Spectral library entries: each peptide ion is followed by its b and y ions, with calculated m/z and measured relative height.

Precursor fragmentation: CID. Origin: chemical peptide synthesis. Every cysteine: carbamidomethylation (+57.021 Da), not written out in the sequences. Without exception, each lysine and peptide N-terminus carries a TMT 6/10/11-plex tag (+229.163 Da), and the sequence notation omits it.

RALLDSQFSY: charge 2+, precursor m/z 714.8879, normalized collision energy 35
269.113 8 y2
386.271 5 b1
399.755 100 b5++
416.182 9 y3
443.271 8 b6++
457.308 3 b2
507.301 41 b7++
544.240 1 y4
570.393 8 b3
580.835 37 b8++
624.351 65 b9++
631.272 10 y5
683.477 20 b4
798.503 86 b5
859.383 2 y7
885.536 7 b6
1013.594 27 b7
1160.662 12 b8
1247.695 3 b9

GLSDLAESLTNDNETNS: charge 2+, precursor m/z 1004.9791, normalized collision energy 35
321.140 4 y3
450.183 2 y4
487.308 10 b3
564.226 3 y5
602.335 22 b4
679.253 8 y6
715.419 34 b5
786.456 46 b6
793.296 25 y7
894.344 76 y8
915.498 100 b7
1002.531 1 b8
1094.460 46 y10
1115.615 95 b9
1216.662 48 b10
1223.502 22 y11
1294.539 19 y12
1330.705 27 b11
1407.623 3 y13
1445.732 12 b12
1522.650 4 y14
1559.775 9 b13
1688.818 20 b14
1789.865 5 b15

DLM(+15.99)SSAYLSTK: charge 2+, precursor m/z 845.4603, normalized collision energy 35
345.197 57 b1
376.276 46 y1
456.274 1 y6++
458.281 41 b2
477.323 37 y2
499.790 1 y7++
564.355 100 y3
605.317 22 b3
616.823 5 y9++
677.440 66 y4
692.349 12 b4
779.381 30 b5
840.503 7 y5
850.418 9 b6
911.540 40 y6
998.572 46 y7
1013.481 41 b7
1085.604 63 y8
1126.565 44 b8
1213.597 15 b9
1232.639 28 y9
1314.645 9 b10
1345.724 16 y10

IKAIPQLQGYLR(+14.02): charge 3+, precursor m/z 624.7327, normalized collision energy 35
189.135 2 y1
302.219 1 y2
343.254 5 b1
350.760 15 b2++
386.278 72 b3++
442.820 100 b4++
465.282 4 y3
491.347 2 b5++
494.782 10 y8++
522.303 10 y4
551.324 2 y9++
555.376 14 b6++
586.843 2 y10++
611.918 8 b7++
650.362 38 y5
675.947 9 b8++
700.512 4 b2
704.458 10 b9++
763.446 13 y6
765.472 10 y11++
771.549 10 b3
785.990 7 b10++
842.532 5 b11++
884.633 17 b4
891.505 3 y7
988.557 78 y8
1101.641 2 y9
1172.679 1 y10

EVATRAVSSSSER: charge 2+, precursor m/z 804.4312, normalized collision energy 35
304.162 1 y2
359.213 11 b1
376.183 2 y7++
391.194 2 y3
411.701 1 y8++
458.281 7 b2
478.226 5 y4
478.790 3 b7++
489.752 2 y9++
522.306 1 b8++
529.318 10 b3
540.276 1 y10++
565.258 5 y5
565.822 3 b9++
609.338 6 b10++
625.328 100 y12++
630.366 5 b4
652.290 10 y6
652.854 5 b11++
717.375 62 b12++
751.358 9 y7
786.467 64 b5
822.395 18 y8
857.504 3 b6
956.573 10 b7
978.496 1 y9
1043.605 4 b8
1079.544 2 y10
1130.637 1 b9
1150.581 2 y11
1217.669 1 b10
1249.650 4 y12
1304.701 3 b11
1433.743 40 b12

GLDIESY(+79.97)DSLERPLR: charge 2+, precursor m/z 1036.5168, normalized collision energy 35
385.256 14 y3
400.276 7 b2
515.303 100 b3
541.357 21 y4
614.790 11 y9++
628.387 15 b4
670.399 3 y5
757.429 41 b5
779.369 7 y12++
783.484 4 y6
836.883 9 y13++
844.461 13 b6
870.516 85 y7
892.919 5 b13++
893.425 9 y14++
949.461 15 b14++
985.543 10 y8
1087.491 4 b7
1202.518 64 b8
1228.572 3 y9
1289.550 4 b9
1315.604 19 y10
1402.634 2 b10
1444.647 13 y11
1531.677 18 b11
1557.731 33 y12
1672.758 3 y13
1687.778 6 b12
1785.842 2 y14
1897.915 6 b14

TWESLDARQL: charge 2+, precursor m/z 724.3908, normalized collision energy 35
260.160 1 y2
331.218 4 b1
487.299 100 y4
517.297 3 b2
559.285 3 y9++
594.814 27 b8++
602.326 6 y5
646.340 17 b3
658.843 24 b9++
733.372 5 b4
802.442 11 y7
846.456 4 b5
931.484 3 y8
961.483 100 b6
1032.520 3 b7
1117.564 5 y9

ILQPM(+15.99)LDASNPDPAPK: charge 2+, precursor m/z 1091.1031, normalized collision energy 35
343.254 2 b1
376.276 3 y1
456.338 5 b2
473.328 49 y2
544.366 2 y3
584.397 20 b3
641.418 100 y4
799.408 4 y13++
828.485 1 b5
853.498 13 y6
919.980 1 y15++
941.569 2 b6
967.541 2 y7
1054.573 4 y8
1056.596 14 b7
1125.610 14 y9
1127.633 3 b8
1214.665 3 b9
1240.637 3 y10
1328.708 15 b10
1353.721 1 y11
1425.761 1 b11
1540.788 92 b12
1597.809 17 y13
1708.878 15 b14
1725.868 1 y14
1838.952 3 y15

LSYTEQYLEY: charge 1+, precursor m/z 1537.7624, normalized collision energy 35
593.350 4 b3
694.397 7 b4
823.440 18 b5
951.498 36 b6
1114.562 54 b7
1227.646 53 b8
1356.688 100 b9